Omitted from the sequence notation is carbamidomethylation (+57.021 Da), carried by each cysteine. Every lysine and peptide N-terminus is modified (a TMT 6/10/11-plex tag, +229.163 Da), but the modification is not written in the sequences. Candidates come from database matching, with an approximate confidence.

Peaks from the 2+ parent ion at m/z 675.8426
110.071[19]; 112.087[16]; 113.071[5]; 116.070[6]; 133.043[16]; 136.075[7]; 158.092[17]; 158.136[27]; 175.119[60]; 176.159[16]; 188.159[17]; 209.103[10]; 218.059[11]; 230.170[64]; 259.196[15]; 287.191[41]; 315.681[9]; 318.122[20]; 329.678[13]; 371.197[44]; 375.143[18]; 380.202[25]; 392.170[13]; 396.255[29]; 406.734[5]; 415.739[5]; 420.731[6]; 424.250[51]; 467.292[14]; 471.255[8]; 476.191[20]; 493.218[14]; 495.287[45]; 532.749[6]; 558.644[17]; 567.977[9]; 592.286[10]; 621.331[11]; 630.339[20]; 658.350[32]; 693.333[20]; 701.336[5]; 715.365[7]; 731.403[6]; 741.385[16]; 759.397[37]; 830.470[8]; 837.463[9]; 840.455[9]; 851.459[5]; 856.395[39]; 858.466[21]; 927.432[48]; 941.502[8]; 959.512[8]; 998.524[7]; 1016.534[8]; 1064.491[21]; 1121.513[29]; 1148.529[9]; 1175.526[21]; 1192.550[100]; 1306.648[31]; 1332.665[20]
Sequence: GHAYTVTGCR
Confidence: 0.99
Close rivals: n/a
Modifications: only the fixed ones
Chemical formula: C54[13C]4H92N17[15N]O17S
Precursor mass error: -0.5 ppm
Share of listed intensity explained: 69%
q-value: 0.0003
From protein: Uncharacterized protein (NEMVEDRAFT_v1g243450, A7S7W7)
Residues: 233-242
Peak labels: immonium H = 110.071; immonium R-NH3 = 112.087; immonium C(cam) = 133.043; immonium Y = 136.075; y(1)-NH3 = 158.092; y(1) = 175.119; internal HA = 209.103; internal GC = 218.059; whole tag = 230.170; a(1) = 259.196; b(1) = 287.191; y(2)-NH3 = 318.122; b(5)-H2O(2+) = 371.197; y(3)-NH3 = 375.143; b(5)(2+) = 380.202; y(3) = 392.170; a(2) = 396.255; b(6)-H2O(2+) = 420.731; b(2) = 424.250; a(3) = 467.292; b(7)-H2O(2+) = 471.255; y(4)-NH3 = 476.191; y(4) = 493.218; b(3) = 495.287; y(9)(2+) = 532.749; y(5) = 592.286; b(4) = 658.350; y(6) = 693.333; a(5) = 731.403; b(5)-H2O = 741.385; b(5) = 759.397; a(6) = 830.470; b(6)-H2O = 840.455; y(7) = 856.395; b(6) = 858.466; y(8) = 927.432; b(7)-H2O = 941.502; b(7) = 959.512; b(8)-H2O = 998.524; b(8) = 1016.534; y(9) = 1064.491

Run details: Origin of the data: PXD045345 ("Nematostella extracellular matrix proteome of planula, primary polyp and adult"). This one is from Nematostella vectensis. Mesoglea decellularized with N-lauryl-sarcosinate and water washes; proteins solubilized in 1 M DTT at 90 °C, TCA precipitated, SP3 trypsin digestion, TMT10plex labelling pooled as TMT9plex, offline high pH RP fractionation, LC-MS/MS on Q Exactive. Sample details: material: decellularized mesoglea (extracellular matrix). Enzyme: trypsin. Run on Q Exactive.